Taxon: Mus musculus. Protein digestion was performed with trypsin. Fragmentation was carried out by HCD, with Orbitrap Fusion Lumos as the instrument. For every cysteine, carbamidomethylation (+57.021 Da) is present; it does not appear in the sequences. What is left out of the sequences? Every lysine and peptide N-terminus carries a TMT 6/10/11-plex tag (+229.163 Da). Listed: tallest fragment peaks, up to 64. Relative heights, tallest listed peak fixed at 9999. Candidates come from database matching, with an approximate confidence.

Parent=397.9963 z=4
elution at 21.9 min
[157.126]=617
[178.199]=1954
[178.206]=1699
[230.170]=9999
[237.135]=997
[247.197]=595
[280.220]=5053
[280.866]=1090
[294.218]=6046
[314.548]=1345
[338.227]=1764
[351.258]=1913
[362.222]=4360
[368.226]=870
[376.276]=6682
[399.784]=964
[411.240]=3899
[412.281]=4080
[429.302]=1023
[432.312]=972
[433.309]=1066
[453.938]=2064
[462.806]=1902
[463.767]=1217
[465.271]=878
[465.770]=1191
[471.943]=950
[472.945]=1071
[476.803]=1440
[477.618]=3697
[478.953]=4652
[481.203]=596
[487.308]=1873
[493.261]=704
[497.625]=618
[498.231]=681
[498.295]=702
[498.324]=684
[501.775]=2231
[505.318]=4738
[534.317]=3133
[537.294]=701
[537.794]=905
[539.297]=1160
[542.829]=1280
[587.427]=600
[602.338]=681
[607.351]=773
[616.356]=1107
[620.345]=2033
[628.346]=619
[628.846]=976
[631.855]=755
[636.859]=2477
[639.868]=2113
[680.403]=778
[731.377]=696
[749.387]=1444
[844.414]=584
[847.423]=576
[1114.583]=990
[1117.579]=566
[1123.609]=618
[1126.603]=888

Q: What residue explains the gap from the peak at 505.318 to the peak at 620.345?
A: With a residue mass of 115.027, aspartate (D) matches the gap of 115.027.

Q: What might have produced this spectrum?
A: KPREDEK
How sure: 99%

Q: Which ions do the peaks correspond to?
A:
ion	m/z
whole tag	230.170
y1	376.276
b1^2	294.218
y2	505.318
b5^3	362.222
b3-17^2	412.281
b5-17^2	534.317
y6^2	501.775
y3	620.345
y2-18	487.308
y4	749.387
b4-17^2	476.803
b5^2	542.829
b3^3	280.866
b6^2	607.351
y6-17^2	493.261
y4-18	731.377
int PRED	498.231
y3-18	602.338
b1	587.427

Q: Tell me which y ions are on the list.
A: y1, y2, y3, y4 and y6.

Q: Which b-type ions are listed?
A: b1, b3, b5 and b6.

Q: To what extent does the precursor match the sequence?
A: By calculation the m/z is 397.9961, which means an error of +0.5 ppm.